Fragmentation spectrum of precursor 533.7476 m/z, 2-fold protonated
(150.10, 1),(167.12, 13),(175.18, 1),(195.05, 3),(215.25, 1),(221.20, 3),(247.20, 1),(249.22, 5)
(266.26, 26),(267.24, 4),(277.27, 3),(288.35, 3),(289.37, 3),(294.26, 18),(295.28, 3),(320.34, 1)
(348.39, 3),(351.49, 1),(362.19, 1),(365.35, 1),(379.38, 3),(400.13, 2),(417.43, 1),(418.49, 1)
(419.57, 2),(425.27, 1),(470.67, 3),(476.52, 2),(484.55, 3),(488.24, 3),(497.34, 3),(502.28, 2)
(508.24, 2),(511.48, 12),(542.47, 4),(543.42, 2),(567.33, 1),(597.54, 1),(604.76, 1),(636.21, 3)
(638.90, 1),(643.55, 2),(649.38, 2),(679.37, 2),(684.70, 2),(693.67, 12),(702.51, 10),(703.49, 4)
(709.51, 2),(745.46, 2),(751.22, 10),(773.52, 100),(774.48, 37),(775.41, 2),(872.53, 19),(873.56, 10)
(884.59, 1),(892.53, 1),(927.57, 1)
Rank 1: [Carbamidomethyl]-HVAC[Carbamidomethyl]YGFR
How sure: moderate
Other contenders: H[Carbamidomethyl]VAC[Carbamidomethyl]YGFR, very low
Species: Homo sapiens
Identified fragments for the leading candidate: 379.38 y_3, 542.47 y_4, 702.51 y_5, 773.52 y_6, 872.53 y_7, 294.26 b_2, 277.27 b_2-NH3, 167.12 a_1, 266.26 a_2, 497.34 a_4, 543.42 y_4 iso1, 703.49 y_5 iso1, 774.48 y_6 iso1, 873.56 y_7 iso1

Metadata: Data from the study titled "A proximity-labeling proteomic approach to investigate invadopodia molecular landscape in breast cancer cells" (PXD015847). Sample: Homo sapiens. BioID proximity biotinylation was used to map the in-cell neighbours of the invadopodia protein Tks5 in MDA-MB-231 breast cancer cells seeded on gelatin. Biotinylated proteins captured from cells expressing full-length Tks5-BirA*, PX-domain-deleted Tks5-BirA* (short form, not localized to invadopodia) or BirA* alone were compared by label-free quantification, with biological duplicates each injected three times. Sample conditions: strain: MDA-MB-231; material: cells; extract: avidin pulldown of biotinylated proteins. Enzymatic digestion was performed using trypsin. The instrument in this experiment was LTQ Orbitrap Velos. Fragment tolerance: 0.5 m/z.